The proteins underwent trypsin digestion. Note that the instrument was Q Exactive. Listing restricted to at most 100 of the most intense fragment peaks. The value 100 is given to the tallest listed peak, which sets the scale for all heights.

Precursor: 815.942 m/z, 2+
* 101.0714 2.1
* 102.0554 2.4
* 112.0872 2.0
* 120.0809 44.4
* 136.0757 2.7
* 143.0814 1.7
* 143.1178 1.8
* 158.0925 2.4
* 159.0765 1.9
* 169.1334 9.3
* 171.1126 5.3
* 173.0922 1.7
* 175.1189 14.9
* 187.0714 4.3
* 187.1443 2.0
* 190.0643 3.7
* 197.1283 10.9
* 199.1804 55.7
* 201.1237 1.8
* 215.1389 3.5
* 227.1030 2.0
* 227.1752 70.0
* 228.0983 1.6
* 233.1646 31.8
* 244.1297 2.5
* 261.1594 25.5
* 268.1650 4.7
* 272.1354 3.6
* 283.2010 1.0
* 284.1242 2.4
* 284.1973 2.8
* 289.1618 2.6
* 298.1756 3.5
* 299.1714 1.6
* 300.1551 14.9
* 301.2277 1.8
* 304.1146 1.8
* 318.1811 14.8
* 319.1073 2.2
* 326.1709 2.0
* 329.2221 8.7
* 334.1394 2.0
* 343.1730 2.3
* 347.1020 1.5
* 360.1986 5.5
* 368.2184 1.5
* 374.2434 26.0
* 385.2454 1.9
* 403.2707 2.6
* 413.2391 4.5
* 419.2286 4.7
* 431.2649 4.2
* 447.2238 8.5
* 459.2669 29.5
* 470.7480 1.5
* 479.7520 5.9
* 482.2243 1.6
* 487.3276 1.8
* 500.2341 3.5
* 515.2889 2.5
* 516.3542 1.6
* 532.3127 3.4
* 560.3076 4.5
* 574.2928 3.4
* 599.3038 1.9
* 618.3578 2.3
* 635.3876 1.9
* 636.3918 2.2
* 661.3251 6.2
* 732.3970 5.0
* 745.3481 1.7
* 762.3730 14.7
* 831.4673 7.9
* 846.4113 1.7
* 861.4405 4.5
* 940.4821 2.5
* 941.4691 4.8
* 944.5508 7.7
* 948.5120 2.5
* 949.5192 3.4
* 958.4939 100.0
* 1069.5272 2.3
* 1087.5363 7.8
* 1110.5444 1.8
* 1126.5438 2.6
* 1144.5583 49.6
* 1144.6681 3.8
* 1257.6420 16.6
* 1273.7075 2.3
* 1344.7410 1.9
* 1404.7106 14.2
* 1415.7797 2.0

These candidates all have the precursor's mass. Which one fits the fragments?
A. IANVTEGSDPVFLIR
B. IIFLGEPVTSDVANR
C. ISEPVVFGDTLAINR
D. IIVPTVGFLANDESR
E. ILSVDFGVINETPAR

Candidate B. Matching the b and y ions to the spectrum gives 2 for A, 17 for B, 3 for C, 3 for D and 6 for E.

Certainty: 0.99
Interpreted peaks: 102.0554 = imm(E), 112.0872 = imm(R-NH3), 120.0809 = imm(F), 143.1178 = int(LG-CO), 158.0925 = y1-NH3, 159.0765 = int(GE-CO), 169.1334 = int(PV-CO), 171.1126 = int(LG), 175.1189 = y1, 187.0714 = int(GE), 197.1283 = int(PV), 199.1804 = a2, 201.1237 = int(VT), 227.1030 = int(EP), 227.1752 = b2, 233.1646 = int(IF-CO), 261.1594 = int(IF), 272.1354 = y2-NH3, 284.1242 = int(GEP), 289.1618 = y2, 298.1756 = int(PVT), 300.1551 = int(LGE), 304.1146 = int(TSD), 318.1811 = int(FLG), 326.1709 = int(EPV), 343.1730 = y3-NH3, 360.1986 = y3, 374.2434 = b3, 431.2649 = int(IFLG), 447.2238 = int(FLGE), 459.2669 = y4, 470.7480 = y9-H2O++, 479.7520 = y9++, 487.3276 = b4, 500.2341 = int(PVTSD), 574.2928 = y5, 599.3038 = int(PVTSDV), 661.3251 = y6, 745.3481 = y7-NH3, 762.3730 = y7, 861.4405 = y8, 940.4821 = y9-H2O, 941.4691 = y9-NH3, 958.4939 = y9, 1069.5272 = y10-H2O, 1087.5363 = y10, 1126.5438 = y11-H2O, 1144.5583 = y11, 1257.6420 = y12, 1404.7106 = y13
Likely co-fragmented peptide: LTAAESLLVNGSISVR [z=2] - 215.1389 = b2, 618.3578 = y6, 732.3970 = y7, 831.4673 = y8, 944.5508 = y9, 1144.6681 = y11, 1273.7075 = y12, 1344.7410 = y13, 1415.7797 = y14